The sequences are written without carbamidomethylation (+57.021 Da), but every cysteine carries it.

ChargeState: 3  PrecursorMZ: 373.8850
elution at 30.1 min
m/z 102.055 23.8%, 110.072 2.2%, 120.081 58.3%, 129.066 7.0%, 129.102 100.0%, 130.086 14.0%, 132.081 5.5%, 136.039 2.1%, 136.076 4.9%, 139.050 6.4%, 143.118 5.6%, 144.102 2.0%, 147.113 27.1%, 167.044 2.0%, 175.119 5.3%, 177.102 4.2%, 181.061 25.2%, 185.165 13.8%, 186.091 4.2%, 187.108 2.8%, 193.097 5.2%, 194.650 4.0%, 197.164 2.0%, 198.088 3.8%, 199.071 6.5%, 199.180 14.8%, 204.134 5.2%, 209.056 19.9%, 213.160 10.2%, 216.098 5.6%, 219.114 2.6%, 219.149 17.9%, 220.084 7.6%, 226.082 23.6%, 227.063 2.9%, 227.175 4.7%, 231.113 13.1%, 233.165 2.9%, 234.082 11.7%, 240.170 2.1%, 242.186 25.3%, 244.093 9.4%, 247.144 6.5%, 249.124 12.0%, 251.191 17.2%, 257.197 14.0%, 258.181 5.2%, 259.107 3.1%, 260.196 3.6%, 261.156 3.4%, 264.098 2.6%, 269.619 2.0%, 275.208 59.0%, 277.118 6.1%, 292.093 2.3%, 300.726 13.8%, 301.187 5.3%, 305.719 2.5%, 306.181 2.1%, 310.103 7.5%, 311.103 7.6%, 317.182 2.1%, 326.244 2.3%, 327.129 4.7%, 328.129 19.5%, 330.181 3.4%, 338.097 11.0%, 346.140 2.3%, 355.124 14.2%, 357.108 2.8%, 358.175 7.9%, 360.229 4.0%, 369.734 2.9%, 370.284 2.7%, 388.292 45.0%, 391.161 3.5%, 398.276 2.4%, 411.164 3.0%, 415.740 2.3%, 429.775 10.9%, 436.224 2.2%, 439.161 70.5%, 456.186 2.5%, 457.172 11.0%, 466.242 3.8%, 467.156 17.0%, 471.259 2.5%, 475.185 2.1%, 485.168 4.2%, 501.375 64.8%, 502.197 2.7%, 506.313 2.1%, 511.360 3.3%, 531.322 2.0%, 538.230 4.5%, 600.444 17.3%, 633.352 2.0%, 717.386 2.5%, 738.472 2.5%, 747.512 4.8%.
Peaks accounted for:
147.113  y(1) +K
275.208  y(2) +K
388.292  y(3) +I
194.650  y(3)^2
501.375  y(4) +L
251.191  y(4)^2
600.444  y(5) +V
300.726  y(5)^2
747.512  y(6) +F
244.093  b(2) +EN
129.102  y(1)-H2O
130.086  y(1)-NH3
257.197  y(2)-H2O
258.181  y(2)-NH3
370.284  y(3)-H2O
429.775  y(7)-H2O^2
226.082  b(2)-H2O
227.063  b(2)-NH3
355.124  b(3)-H2O
502.197  b(4)-H2O
102.055  a(1)
216.098  a(2)
326.244  int(VLI)
360.229  int(FVL)
391.161  int(NEF)
120.081  Imm-F
Match: ENEFVLIKK
Est. probability: 0.99
PTMs: none
Chemical formula: C52H86N12O15
Monoisotopic mass: 1118.6336 Da
Precursor mass error: -0.3 ppm
Bond coverage: 7 of 8
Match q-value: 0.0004
Measured neutral mass: 1118.633 Da
Residues the ladder does not order: E1-N2

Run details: Sample source (organism): Equus caballus. Experimental condition: material: embryo (conceptus). Peptides were produced with trypsin as the protease. Fragmentation: HCD; instrument: Q Exactive HF.